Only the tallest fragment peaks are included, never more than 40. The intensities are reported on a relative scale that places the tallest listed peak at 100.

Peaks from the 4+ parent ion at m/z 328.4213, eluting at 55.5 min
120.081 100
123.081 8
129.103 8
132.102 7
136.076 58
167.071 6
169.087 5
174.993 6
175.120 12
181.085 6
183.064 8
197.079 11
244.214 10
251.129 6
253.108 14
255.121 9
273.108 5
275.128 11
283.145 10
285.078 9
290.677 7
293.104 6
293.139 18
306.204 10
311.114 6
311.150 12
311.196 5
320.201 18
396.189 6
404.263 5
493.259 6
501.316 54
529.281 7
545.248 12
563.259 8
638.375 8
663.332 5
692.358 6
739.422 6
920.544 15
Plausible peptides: {"FYFNTHPTKR": "high"}
Molecular formula: C62H87N17O15; Mass error: -0.5 ppm; Explained intensity: 48%; Bonds covered: 5 of 9; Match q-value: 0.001; Order not shown by the fragments: F1-N4, T8-K9
Fragment assignments:
F immonium: 120.081
Y immonium: 136.076
y1: 175.120
a2: 283.145
y3: 404.263
y4: 501.316
y5: 638.375
y6: 739.422

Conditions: Sample: Homo sapiens. Conditions of this sample: material: lung tumor tissue; clinical group: non-small cell lung carcinoma; extract: MHC class I immunoprecipitation (W6/32), eluted peptides. Undigested sample; no protease applied. Instrument used: orbitrap.